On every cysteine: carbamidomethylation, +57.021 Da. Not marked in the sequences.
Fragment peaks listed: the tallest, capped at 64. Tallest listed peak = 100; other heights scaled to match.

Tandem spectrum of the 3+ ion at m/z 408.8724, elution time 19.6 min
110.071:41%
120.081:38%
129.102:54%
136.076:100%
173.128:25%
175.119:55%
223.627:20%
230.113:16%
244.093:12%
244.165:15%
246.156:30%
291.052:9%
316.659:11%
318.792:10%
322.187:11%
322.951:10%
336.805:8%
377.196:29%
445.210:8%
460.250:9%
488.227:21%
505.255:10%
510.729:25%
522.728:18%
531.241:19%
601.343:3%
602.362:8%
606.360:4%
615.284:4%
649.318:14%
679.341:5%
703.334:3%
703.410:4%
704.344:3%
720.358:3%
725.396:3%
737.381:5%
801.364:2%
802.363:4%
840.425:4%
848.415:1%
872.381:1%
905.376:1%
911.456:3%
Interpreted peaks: 136.076 = Y immonium; 175.119 = y1; 246.156 = y2; 377.196 = y3; 488.227 = y4-NH3; 505.255 = y4; 649.318 = b5; 703.334 = b6-NH3; 720.358 = b6; 848.415 = b7
Best match: KLYEDAQMAR
Confidence: secure
Could also be: none found
PTMs: none; Formula: C52H85N15O17S; Mass error: -1.2 ppm; Intensity explained: 39%; Measured neutral mass: 1223.595 Da; Order not shown by the fragments: K1-D5

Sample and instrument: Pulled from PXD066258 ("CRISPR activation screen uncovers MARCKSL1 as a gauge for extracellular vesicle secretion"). Organism of origin: Homo sapiens. Digested with trypsin. Fragmentation used: HCD.